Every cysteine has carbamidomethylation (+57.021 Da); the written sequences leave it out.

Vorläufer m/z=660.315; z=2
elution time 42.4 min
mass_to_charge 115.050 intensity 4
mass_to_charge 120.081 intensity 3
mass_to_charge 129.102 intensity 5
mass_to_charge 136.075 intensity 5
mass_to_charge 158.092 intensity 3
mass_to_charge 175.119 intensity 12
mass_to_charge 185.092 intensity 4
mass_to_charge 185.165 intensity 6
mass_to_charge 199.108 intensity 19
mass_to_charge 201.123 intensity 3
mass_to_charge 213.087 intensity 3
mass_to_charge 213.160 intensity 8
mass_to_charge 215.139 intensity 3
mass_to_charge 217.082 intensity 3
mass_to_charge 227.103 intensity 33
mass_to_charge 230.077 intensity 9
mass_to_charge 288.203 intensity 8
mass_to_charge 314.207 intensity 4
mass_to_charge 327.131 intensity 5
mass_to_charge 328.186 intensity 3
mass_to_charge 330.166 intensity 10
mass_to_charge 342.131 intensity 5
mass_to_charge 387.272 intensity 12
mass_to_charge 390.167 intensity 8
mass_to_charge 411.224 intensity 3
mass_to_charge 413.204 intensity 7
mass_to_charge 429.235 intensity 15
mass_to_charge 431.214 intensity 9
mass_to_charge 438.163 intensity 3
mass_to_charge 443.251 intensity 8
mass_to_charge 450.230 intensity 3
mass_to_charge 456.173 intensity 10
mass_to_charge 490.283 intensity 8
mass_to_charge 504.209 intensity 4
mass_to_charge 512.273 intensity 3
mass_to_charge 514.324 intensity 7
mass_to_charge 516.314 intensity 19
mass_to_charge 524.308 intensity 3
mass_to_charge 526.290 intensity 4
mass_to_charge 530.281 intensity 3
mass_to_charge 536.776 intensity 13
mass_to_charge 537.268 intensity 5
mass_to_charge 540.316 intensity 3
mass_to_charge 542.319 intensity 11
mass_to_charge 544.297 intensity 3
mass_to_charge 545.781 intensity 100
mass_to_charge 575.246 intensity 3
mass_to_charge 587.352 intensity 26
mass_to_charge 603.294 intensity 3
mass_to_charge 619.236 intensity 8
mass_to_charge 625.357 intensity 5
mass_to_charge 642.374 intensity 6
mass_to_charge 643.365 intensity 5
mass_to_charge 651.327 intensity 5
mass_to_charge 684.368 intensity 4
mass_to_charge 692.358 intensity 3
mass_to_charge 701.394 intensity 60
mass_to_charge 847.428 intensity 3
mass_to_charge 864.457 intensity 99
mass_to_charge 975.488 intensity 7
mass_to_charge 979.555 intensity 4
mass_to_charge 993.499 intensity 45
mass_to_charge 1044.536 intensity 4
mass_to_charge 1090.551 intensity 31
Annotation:
115.050  b2
136.075  Imm-Y
158.092  y1-NH3
175.119  y1
185.092  int(DP-CO)
185.165  int(VL-CO)
199.108  int(PE-CO)
213.087  int(DP)
213.160  int(VL)
227.103  int(PE)
230.077  b3
288.203  y2
327.131  b4
342.131  int(DPE)
387.272  y3
390.167  int(PEY)
438.163  b5-H2O
456.173  b5
504.209  int(PEYN)
516.314  y4
536.776  y9-H2O(2+)
537.268  y9-NH3(2+)
545.781  y9(2+)
575.246  int(PEYNA)
587.352  y5
603.294  y10(2+)
619.236  b6
684.368  y6-NH3
701.394  y6
847.428  y7-NH3
864.457  y7
975.488  y8-H2O
993.499  y8
1090.551  y9
Top candidate: GGDPEYNAEVLR - 0.99
Modified residues: none | Chemical formula: C56H86N16O21 | Monoisotopic mass: 1318.6153 Da | Cleavages seen: 10 of 11 | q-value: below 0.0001 | Protein match: anthranilate phosphoribosyltransferase (KIW84_053385, A0A9D4WSN1)

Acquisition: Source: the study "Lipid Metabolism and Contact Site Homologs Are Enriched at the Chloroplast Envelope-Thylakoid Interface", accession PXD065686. The sample was prepared from Lathyrus oleraceus. Recorded for this sample: material: chloroplast membrane fraction; extract: sucrose gradient membrane fraction, in-gel tryptic digest. The digesting enzyme was trypsin. Spectrometer: Orbitrap Eclipse.